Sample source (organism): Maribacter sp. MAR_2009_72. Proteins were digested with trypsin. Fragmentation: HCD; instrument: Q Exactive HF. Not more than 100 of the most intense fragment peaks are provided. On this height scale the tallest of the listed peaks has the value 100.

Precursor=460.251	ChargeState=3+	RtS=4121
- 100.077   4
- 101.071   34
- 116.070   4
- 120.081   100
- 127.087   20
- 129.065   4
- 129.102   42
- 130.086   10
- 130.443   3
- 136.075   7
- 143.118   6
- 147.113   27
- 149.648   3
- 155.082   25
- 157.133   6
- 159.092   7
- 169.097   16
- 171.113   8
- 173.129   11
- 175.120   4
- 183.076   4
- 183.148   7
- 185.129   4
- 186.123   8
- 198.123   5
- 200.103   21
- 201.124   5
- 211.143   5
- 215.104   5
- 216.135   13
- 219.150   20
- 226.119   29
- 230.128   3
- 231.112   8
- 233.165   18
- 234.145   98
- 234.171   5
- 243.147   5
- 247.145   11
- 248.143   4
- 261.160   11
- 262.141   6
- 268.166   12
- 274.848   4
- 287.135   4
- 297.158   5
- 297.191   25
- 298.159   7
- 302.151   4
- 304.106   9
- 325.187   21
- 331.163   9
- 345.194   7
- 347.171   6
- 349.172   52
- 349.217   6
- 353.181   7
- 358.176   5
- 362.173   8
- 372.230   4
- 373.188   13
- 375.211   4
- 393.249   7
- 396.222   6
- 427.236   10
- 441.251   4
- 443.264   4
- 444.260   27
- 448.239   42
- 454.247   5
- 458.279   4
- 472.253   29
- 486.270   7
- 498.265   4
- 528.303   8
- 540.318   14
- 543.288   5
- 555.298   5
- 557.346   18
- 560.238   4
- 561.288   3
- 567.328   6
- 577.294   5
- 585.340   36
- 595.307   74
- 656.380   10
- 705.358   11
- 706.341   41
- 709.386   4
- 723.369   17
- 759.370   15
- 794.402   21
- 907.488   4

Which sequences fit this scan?
GPAVFLAQFVDSK
Estimated confidence: confident

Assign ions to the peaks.
147.113	y1+
234.145	y2+
349.172	y3+
448.239	y4+
595.307	y5+
298.159	y5++
723.369	y6+
794.402	y7+
907.488	y8+
454.247	y8++
155.082	b2+
226.119	b3+
325.187	b4+
472.253	b5+
585.340	b6+
656.380	b7+
129.102	y1-H2O+
130.086	y1-NH3+
216.135	y2-H2O+
331.163	y3-H2O+
577.294	y5-H2O+
705.358	y6-H2O+
706.341	y6-NH3+
353.181	y6-H2O++
567.328	b6-H2O+
127.087	a2+
198.123	a3+
297.191	a4+
444.260	a5+
557.346	a6+
143.118	int(AV-CO)
157.133	int(LA-CO)
169.097	int(PA)
171.113	int(AV)
185.129	int(LA)
200.103	int(AQ)
215.104	int(VD)
219.150	int(VF-CO)
233.165	int(FL-CO)
247.145	int(VF)
261.160	int(FL)
268.166	int(PAV)
347.171	int(AQF)
362.173	int(FVD)
101.071	imm Q
120.081	imm F